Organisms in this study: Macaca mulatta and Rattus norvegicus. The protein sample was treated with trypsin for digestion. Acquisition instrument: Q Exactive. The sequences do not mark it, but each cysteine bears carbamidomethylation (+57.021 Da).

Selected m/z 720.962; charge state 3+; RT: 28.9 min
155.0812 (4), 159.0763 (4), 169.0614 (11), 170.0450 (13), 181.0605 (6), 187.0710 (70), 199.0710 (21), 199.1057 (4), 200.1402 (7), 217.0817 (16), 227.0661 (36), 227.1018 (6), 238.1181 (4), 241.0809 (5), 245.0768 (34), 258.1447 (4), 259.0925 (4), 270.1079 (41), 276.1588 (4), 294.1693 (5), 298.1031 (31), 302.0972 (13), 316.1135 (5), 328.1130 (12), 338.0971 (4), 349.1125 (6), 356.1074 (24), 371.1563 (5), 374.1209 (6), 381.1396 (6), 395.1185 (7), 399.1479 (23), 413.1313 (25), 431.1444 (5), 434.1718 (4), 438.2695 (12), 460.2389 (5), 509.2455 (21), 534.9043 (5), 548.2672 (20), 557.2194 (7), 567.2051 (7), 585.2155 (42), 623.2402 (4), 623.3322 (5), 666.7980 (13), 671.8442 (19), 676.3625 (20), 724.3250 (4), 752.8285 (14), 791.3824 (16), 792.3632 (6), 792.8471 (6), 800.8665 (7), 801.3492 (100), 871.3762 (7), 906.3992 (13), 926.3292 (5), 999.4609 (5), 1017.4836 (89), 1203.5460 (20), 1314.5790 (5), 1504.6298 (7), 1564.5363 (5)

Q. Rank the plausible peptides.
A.
#1 EDEGEPGDEGQ(+0.98)PEDKGSQEK | 0.98

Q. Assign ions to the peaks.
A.
- y15++, 801.3492
- y9+, 1017.4836
- int EG, 187.0710
- int PGDEGQ(+0.98), 585.2155
- int PGD, 270.1079
- b2-H2O+, 227.0661
- b2+, 245.0768
- int EGE-H2O, 298.1031
- b4-H2O+, 413.1313
- b3-H2O+, 356.1074
- int EPGD, 399.1479
- y9++, 509.2455
- y5+, 548.2672
- y6+, 676.3625
- y11+, 1203.5460
- a2+, 217.0817
- y7+, 791.3824
- y14++, 752.8285
- y12++, 666.7980
- int DEG, 302.0972
- int EG-H2O, 169.0614
- y14+, 1504.6298
- b3+, 374.1209
- int EP, 227.1018
- b4+, 431.1444
- int EGE, 316.1135
- y12-H2O+, 1314.5790
- int PG, 155.0812
- int EP-CO, 199.1057
- y2+, 276.1588
- int EG-CO, 159.0763
- y2-H2O+, 258.1447

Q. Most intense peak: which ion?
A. The signal at m/z 801.3492 corresponds to y15++, namely the last 15 residues (PGDEGQPEDKGSQEK), charge 2+.